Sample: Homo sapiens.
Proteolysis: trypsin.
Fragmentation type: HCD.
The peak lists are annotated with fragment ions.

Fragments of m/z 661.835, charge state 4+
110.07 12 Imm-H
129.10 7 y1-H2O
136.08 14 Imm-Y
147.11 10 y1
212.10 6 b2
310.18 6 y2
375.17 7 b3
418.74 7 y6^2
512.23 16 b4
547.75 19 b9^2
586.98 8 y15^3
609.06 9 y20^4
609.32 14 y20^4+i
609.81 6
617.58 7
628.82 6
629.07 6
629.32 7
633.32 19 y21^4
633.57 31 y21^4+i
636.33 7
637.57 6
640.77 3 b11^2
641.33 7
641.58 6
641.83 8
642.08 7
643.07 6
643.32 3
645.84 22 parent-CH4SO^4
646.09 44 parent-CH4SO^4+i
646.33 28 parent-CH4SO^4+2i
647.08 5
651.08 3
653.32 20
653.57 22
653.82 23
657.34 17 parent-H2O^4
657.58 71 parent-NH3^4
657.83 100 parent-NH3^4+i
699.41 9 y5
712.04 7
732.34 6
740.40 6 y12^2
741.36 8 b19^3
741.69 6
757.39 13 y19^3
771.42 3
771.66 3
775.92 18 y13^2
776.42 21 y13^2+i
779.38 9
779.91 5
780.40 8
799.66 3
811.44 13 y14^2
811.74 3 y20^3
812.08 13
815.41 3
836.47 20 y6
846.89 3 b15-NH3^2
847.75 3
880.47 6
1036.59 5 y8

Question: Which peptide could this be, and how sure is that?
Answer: NPYHNLM(+15.99)HAADVTQTVHYLLYK (0.99)